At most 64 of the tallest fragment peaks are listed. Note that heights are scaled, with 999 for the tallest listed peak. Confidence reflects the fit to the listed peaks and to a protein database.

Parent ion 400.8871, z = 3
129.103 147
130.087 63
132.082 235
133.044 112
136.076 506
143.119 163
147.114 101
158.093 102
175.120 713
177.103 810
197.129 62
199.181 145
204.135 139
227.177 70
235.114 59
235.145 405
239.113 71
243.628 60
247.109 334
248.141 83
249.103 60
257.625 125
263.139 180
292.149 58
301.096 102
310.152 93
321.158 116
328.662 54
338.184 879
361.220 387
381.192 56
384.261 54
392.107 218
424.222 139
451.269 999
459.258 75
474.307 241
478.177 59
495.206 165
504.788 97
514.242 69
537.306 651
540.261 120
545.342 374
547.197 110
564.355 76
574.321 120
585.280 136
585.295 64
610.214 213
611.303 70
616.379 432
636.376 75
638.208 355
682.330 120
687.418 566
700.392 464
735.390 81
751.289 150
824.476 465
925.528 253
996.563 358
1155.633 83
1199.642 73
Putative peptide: [Carbamidomethyl]-FATHAAALSVR
P(correct): 0.80
Other candidates: another sequence or form [0.20]
Neutral mass: 1199.639 Da
Fragment assignments: 175.120 is y1+ +R | 361.220 is y3+ +SV | 474.307 is y4+ +L | 545.342 is y5+ +A | 616.379 is y6+ +A | 687.418 is y7+ +A | 824.476 is y8+ +H | 925.528 is y9+ +T | 996.563 is y10+ +A | 514.242 is b4+ | 257.625 is b4++ | 585.280 is b5+ +A | 328.662 is b6++ +A | 158.093 is y1-NH3+ | 177.103 is a1+ | 248.141 is a2+ | 310.152 is internal ATH | 381.192 is internal ATHA

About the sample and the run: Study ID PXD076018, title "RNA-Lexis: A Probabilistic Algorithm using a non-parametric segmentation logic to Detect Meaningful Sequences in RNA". The specimen is from Homo sapiens. The proteins underwent trypsin digestion. The mass spectrometer used for acquisition was Orbitrap Exploris 480. Charge deconvolution was applied to those fragments whose charge was readable.